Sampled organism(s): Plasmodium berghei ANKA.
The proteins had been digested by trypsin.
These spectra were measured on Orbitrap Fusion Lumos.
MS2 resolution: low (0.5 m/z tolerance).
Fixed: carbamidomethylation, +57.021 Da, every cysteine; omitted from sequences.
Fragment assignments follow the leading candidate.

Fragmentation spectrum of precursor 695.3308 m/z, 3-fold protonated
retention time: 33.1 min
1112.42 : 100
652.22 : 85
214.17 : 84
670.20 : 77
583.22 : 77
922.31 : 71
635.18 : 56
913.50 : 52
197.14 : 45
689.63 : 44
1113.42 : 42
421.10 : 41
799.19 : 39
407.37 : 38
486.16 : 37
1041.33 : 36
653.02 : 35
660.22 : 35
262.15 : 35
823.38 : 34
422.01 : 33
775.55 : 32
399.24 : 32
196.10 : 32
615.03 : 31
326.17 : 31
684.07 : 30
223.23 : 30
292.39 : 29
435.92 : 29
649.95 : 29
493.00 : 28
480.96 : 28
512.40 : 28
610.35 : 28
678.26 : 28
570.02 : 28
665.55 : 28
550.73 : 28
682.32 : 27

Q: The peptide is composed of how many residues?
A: Its length is 18 residues.

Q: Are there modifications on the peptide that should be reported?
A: No reportable modification.

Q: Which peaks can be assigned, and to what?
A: a2+ at 214.17 | y2+ at 262.15 | y5++ at 292.39 | y3+ at 399.24 | y4+ at 486.16 | y9-H2O++ at 512.40 | y5+ at 583.22 | y16+++ at 615.03 | b5+ at 635.18 | y6+ at 670.20 | y12++ at 682.32 | precursor-H2O+++ at 689.63 | y14++ at 775.55 | y7+ at 799.19 | y8+ at 913.50 | y16++ at 922.31 | y9+ at 1041.33 | y10+ at 1112.42 | y10+ isotope at 1113.42

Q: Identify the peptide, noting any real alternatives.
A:
* QLYETSHIAQNESPSHSR | 99%

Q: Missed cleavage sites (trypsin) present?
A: There are none.